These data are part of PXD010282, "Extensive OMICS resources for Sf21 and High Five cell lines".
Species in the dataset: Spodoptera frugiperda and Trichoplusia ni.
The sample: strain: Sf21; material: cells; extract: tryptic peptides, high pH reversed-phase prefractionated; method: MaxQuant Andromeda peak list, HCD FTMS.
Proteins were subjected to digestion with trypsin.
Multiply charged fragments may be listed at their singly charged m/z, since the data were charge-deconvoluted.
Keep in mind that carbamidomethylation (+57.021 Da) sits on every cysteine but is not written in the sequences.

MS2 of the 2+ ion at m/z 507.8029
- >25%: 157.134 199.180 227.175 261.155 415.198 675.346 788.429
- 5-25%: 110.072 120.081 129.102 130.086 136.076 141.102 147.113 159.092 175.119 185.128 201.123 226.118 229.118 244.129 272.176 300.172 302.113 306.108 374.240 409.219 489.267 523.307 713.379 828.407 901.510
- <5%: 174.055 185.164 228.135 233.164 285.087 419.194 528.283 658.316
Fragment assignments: 147.113: y1 +K | 261.155: y2 +N | 374.240: y3 +L | 489.267: y4 +D | 675.346: y5 +W | 788.429: y6 +I | 901.510: y7 +L | 227.175: b2 +LL | 129.102: y1-H2O | 130.086: y1-NH3 | 244.129: y2-NH3 | 658.316: y5-NH3 | 199.180: a2 | 201.123: internal DL-CO | 228.135: internal LN | 229.118: internal DL | 272.176: internal IW-CO | 300.172: internal IW | 302.113: internal WD | 415.198: internal IWD | 528.283: internal LIWD | 159.092: W immonium
Best candidate: LLIWDLNK (confidence 0.99)
Modifications: none | Precursor error: +0.3 ppm | Intensity explained: 72% | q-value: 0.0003 | Observed mass: 1013.591 Da | Residues the ladder does not order: none